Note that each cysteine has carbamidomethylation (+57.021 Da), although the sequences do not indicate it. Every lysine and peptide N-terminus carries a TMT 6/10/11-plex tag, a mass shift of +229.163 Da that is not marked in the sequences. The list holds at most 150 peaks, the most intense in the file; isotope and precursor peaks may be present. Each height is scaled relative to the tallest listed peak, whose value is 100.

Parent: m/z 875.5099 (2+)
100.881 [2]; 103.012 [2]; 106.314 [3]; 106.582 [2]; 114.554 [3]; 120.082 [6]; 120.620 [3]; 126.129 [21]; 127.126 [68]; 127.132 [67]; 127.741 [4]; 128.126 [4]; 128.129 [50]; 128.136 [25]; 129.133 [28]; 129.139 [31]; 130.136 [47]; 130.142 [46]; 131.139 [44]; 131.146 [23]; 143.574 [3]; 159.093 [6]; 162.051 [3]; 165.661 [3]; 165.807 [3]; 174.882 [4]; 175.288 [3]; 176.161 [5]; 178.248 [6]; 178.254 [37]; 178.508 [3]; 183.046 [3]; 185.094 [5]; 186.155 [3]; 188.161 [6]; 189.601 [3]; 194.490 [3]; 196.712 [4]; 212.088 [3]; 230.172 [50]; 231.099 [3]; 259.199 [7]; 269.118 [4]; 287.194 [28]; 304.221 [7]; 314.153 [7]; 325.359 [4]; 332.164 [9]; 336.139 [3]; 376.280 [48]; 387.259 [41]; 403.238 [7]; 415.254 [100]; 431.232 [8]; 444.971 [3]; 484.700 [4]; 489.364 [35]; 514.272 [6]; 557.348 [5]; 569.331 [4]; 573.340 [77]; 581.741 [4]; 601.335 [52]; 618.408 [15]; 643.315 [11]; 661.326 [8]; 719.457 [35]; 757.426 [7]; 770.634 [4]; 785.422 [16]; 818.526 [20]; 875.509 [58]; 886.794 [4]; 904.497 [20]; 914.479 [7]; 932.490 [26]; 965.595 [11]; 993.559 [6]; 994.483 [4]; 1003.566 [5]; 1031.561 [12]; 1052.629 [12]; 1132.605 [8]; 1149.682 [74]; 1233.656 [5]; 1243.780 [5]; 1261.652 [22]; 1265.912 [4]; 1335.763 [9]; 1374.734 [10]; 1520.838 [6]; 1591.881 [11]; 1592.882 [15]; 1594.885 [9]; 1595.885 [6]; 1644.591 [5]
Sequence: GQWPSFVTEIK [near certain]
Formula: C77[13C]8H130N16[15N]2O21; Mass error: +10.6 ppm; Explained intensity: 84%; Cleavages seen: 10 of 10; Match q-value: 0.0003; Precursor neutral mass: 1749.005 Da
Marked peaks: 376.280 y1, 489.364 y2, 618.408 y3, 719.457 y4, 818.526 y5, 965.595 y6, 1052.629 y7, 1149.682 y8, 1335.763 y9, 287.194 b1, 415.254 b2, 601.335 b3, 785.422 b5, 932.490 b6, 1031.561 b7, 1132.605 b8, 1261.652 b9, 1374.734 b10, 914.479 b6-H2O, 259.199 a1, 387.259 a2, 573.340 a3, 757.426 a5, 904.497 a6, 1003.566 a7, 1233.656 a9, 875.509 parent++, 185.094 int. PS, 231.099 int. TE, 314.153 int. PSF-H2O, 332.164 int. PSF, 431.232 int. PSFV, 661.326 int. PSFVTE, 120.082 immonium F, 159.093 immonium W, 230.172 cleaved tag, 126.129 reporter ion, 127.126 reporter ion, 127.132 reporter ion, 128.126 reporter ion, 128.129 reporter ion, 128.136 reporter ion, 129.133 reporter ion, 129.139 reporter ion, 130.136 reporter ion, 130.142 reporter ion, 131.139 reporter ion, 131.146 reporter ion

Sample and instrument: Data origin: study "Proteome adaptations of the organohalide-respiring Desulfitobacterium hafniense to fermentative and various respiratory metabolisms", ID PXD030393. Sampled organism(s): Desulfitobacterium hafniense DCB-2. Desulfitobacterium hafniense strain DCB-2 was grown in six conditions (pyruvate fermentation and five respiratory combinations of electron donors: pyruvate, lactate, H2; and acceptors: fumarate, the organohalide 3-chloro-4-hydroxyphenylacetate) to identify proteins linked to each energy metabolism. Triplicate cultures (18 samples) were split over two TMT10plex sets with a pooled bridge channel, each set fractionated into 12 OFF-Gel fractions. Sample details: strain: DCB-2; material: cells; extract: OFF-Gel peptide fraction; fraction: 05. Protein cleavage by trypsin. Precursors were fragmented using HCD; instrument: Orbitrap Fusion Lumos.